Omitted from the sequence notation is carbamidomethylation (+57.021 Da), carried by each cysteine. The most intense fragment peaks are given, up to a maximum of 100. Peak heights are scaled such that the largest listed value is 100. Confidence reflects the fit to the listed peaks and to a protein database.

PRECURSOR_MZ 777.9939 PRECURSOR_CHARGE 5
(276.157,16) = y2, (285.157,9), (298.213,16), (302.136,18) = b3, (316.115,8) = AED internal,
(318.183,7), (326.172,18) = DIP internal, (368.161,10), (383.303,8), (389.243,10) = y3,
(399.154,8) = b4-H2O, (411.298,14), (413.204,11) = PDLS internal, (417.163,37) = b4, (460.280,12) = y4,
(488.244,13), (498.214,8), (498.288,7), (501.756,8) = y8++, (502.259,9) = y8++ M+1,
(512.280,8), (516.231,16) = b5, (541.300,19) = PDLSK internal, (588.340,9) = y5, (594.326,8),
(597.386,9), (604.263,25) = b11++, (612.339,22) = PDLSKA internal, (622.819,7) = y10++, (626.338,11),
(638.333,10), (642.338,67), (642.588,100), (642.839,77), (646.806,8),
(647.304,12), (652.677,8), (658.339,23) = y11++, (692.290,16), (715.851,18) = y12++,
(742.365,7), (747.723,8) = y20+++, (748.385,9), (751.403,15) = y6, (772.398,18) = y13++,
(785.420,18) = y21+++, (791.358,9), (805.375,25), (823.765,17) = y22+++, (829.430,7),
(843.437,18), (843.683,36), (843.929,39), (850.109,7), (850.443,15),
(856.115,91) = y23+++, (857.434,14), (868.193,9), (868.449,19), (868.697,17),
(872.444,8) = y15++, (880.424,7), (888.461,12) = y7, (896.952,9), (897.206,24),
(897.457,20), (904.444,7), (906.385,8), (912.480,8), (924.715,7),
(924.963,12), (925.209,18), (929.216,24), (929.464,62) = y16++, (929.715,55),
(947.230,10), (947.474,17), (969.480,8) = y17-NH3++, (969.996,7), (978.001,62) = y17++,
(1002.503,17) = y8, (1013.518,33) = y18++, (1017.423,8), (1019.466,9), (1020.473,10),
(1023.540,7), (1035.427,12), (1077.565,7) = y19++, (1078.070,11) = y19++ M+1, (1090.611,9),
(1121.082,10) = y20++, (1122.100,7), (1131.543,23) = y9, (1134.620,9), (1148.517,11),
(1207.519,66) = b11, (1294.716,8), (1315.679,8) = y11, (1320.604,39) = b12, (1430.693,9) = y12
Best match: TAEDVGFDKEDIPDLSKAPNSLLDALENHYQALEK (confidence 99%)
Precursor error: +9.6 ppm
Cleavages seen: 25 of 34
Protein: ENTH domain-containing protein (NEMVEDRAFT_v1g129323, A7SS13)

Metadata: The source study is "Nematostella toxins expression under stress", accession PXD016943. Sample origin: Nematostella vectensis. Conditions of this sample: material: whole polyps (3 females pooled); strain: North Carolina population; treatment: control (20 °C, normal conditions). The sample was digested using trypsin. Measured on Q Exactive (HCD).